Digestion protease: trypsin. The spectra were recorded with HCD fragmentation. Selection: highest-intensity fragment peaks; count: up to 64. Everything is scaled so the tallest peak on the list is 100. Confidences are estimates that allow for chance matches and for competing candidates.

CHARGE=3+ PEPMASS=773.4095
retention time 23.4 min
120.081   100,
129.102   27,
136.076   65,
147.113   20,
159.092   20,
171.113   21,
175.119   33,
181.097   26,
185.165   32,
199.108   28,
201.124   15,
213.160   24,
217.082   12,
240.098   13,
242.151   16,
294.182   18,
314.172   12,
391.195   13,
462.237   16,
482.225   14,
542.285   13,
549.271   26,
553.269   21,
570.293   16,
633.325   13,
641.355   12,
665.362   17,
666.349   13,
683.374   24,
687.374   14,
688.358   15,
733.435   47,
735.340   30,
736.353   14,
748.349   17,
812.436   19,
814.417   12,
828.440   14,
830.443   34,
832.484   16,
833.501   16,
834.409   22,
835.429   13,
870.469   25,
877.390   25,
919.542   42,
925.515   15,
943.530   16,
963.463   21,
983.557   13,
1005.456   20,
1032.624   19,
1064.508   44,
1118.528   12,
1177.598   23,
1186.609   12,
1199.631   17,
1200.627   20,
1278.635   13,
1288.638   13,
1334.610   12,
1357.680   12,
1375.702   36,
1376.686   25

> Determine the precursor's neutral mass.
Evaluating 3 × (m/z − 1.00728) gives 2317.207 Da.

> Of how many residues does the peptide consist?
Peptide length = 19 residues.

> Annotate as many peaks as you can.
mz,ion
147.113,y1 +K
462.237,y3 +WE
549.271,y4 +S
735.340,y5 +W
834.409,y6 +V
963.463,y7 +E
482.225,y7 2+
1064.508,y8 +T
1177.598,y9 +I
1278.635,y10 +T
1375.702,y11 +P
688.358,y11 2+
570.293,b5
683.374,b6 +L
830.443,b7 +F
943.530,b8 +L
129.102,y1-H2O
1357.680,y11-H2O
240.098,b2-NH3
553.269,b5-NH3
665.362,b6-H2O
666.349,b6-NH3
812.436,b7-H2O
925.515,b8-H2O
171.113,internal PT-CO
181.097,internal PT-H2O
199.108,internal PT
242.151,internal QI
314.172,internal IEA
542.285,internal PTITE
641.355,internal PTITEV
120.081,F immonium
159.092,W immonium

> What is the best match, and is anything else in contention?
  QQIEALFLPTITEVWSWEK [99%]
Likely co-fragmented peptide: IRELETQISELQEDLESER/3 at m/z 773.06, with y1 175.119, y3 391.195, y5 633.325, y6 748.349, b7 870.469, y7 877.390, b8 983.557, y8 1005.456, b10 1199.631, y11 1334.610